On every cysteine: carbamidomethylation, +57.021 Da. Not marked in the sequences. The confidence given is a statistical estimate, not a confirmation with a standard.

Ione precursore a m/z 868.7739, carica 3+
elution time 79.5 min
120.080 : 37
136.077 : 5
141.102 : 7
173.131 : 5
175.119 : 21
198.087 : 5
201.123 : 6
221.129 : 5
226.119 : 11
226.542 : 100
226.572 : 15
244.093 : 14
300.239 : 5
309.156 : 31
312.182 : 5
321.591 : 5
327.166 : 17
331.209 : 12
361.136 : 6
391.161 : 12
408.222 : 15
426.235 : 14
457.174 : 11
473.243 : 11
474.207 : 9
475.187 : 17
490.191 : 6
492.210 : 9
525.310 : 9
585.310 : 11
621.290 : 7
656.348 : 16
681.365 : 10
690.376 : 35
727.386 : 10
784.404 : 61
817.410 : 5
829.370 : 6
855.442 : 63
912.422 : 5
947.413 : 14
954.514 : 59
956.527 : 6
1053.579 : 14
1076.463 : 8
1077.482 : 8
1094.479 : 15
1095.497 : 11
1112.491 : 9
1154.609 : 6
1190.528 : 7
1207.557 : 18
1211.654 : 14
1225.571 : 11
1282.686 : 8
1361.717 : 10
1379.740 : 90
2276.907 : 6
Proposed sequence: QDFTLSDGTFIPAGTVVAGAATATHR
Chance of being right: 0.99
Modified residues: none
Formula: C114H178N32O38
Precursor mass error: +0.7 ppm
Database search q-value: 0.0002
Protein match: Cytochrome P450 (FOMPIDRAFT_132141, S8F2E8)
Neutral mass: 2603.300 Da
Residues the ladder does not order: Q1-D2, L5-F10, G14-T15, T22-T24
Annotation:
ion	m/z
y15	1379.740
y9	855.442
y8	784.404
y10	954.514
imm F	120.080
y15 2+	690.376
y1	175.119
b11-H2O	1207.557
b4-NH3	475.187
internal PAGT	327.166
y6	656.348
b10-H2O	1094.479
b2	244.093
y11	1053.579
b9-H2O	947.413
y13	1211.654
internal PAGTV	426.235
b3	391.161
y5	585.310
internal PAG	226.119
b11	1225.571
y15-H2O 2+	681.365
y15-H2O	1361.717
y7	727.386
b4	492.210
b10	1112.491
y14	1282.686
internal SDGT	361.136
internal LS	201.123
y2	312.182

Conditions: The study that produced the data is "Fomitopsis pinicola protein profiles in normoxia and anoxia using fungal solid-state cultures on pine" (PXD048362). The sample originates from Fomitopsis pinicola. The protease here was trypsin. Measured on Orbitrap Exploris 480.